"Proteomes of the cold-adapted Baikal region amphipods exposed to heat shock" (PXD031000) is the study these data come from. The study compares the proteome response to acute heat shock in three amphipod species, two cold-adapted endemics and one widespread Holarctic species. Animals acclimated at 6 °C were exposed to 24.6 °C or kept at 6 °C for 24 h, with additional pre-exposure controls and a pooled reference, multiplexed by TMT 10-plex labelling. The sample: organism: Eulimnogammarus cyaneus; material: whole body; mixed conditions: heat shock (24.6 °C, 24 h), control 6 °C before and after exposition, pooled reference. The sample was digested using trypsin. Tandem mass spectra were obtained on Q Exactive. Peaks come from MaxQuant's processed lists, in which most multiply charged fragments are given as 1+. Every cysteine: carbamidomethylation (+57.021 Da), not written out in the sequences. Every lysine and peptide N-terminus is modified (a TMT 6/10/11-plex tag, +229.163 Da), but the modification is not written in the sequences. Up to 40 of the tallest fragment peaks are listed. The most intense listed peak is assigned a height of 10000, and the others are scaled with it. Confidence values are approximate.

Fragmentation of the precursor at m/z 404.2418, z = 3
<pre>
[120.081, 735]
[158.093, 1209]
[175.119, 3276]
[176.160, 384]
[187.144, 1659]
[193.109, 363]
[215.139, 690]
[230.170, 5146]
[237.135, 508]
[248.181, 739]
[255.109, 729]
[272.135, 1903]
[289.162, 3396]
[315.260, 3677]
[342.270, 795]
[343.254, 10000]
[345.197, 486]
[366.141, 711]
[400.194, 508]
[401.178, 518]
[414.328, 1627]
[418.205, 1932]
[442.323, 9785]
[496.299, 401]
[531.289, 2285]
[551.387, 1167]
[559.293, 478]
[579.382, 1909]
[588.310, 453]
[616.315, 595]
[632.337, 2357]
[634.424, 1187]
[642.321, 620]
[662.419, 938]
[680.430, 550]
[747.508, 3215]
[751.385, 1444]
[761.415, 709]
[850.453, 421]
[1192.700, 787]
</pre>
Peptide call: IVHTLENR
ID confidence: confident
Formula: C50[13C]4H92N15[15N]O15 | Calculated mass: 1209.7033 Da | Error: +0.3 ppm | Matched intensity: 81% | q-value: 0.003 | Residues whose order the peaks leave open: none
Fragment annotation: y1 (175.119) | y2 (289.162) | y3 (418.205) | y4 (531.289) | y5 (632.337) | b1 (343.254) | b2 (442.323) | b3 (579.382) | b4 (680.430) | y1-NH3 (158.093) | y2-NH3 (272.135) | y3-H2O (400.194) | y3-NH3 (401.178) | y6-H2O (751.385) | y7-H2O (850.453) | b4-H2O (662.419) | a1 (315.260) | a2 (414.328) | a3 (551.387) | int TL-CO (187.144) | int TL (215.139) | int VH (237.135) | cleaved tag (230.170)